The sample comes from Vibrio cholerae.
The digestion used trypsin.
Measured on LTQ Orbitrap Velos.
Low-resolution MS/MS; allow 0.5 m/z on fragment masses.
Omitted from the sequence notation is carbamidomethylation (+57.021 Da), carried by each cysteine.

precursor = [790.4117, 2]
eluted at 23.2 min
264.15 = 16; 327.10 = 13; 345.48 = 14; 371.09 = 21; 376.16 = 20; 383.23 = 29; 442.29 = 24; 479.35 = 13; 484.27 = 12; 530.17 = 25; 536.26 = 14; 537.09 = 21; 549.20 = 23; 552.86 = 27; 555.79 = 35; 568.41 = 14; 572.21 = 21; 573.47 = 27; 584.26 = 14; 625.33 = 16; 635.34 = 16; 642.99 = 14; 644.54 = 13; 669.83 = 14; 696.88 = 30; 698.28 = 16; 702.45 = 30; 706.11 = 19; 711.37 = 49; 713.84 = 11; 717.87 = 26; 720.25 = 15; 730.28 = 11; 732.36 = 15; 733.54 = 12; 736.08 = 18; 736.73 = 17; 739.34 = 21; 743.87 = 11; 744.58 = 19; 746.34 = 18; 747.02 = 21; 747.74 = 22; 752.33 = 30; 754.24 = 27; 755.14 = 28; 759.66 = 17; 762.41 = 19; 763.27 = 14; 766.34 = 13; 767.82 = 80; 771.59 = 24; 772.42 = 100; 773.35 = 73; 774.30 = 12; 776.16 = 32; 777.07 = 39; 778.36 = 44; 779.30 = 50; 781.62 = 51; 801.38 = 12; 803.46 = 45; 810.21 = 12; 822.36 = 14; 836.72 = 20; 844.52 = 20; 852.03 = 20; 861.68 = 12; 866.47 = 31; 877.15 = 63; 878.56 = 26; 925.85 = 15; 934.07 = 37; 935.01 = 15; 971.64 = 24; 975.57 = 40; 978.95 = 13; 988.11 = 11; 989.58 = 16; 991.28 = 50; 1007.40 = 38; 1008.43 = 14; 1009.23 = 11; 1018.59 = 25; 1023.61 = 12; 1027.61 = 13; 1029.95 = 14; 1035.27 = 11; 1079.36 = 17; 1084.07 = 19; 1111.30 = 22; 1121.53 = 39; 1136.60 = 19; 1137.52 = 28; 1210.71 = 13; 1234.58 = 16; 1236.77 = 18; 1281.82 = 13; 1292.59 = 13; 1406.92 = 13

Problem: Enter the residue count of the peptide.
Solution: It has 15 residues.

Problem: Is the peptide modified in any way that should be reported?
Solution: No, there is none to report.

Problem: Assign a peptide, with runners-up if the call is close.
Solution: SVALMAYAAEEVGLR, probability 0.99

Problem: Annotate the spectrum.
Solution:
ion	m/z
b4	371.09
b5-H2O	484.27
y5 or b6	573.47
y6	702.45
y14²⁺	747.02
prec-H2O²⁺	781.62
y8	844.52
b9	878.56
b10-H2O or y9-H2O	989.58
y9 or b10	1007.40
b11	1136.60
b13	1292.59

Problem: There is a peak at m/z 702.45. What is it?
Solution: The peak at m/z 702.45 is assigned to y6, which represents the last 6 residues (EEVGLR), charge 1+.

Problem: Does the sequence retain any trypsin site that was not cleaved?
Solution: No.